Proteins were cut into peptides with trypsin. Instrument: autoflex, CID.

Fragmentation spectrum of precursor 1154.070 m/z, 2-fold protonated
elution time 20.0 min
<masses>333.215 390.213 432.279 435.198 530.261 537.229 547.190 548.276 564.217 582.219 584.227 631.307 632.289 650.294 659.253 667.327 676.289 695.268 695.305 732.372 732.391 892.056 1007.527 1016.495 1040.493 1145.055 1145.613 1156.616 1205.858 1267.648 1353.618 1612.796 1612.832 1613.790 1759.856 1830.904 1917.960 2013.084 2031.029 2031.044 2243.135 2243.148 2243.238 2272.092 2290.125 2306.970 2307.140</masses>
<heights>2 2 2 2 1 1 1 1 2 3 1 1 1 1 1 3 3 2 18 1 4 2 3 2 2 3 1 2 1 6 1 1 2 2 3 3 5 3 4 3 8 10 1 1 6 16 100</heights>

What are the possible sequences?
* FEISAM(ox)PTFLFFQNGEVVSK (secure)

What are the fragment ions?
| m/z | ion |
|---|---|
| 333.215 | y3 |
| 432.279 | y4 |
| 732.391 | y7 |
| 1007.527 | y9 |
| 1267.648 | y11 |
| 1612.832 | y14 |
| 1759.856 | y15 |
| 1830.904 | y16 |
| 1917.960 | y17 |
| 2031.029 | y18 |
| 548.276 | b5 |
| 695.305 | b6 |
| 1040.493 | b9 |
| 530.261 | b5-H2O |
| 631.307 | b6-CH4SO |
| 1145.055 | p-H2O++ |
| 2307.140 | p |

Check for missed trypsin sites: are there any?
It has none.

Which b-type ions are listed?
b5, b6 and b9.

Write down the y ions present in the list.
y3, y4, y7, y9, y11, y14, y15, y16, y17 and y18.

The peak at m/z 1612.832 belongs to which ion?
The ion y14 accounts for m/z 1612.832: the last 14 residues (PTFLFFQNGEVVSK), charge 1+.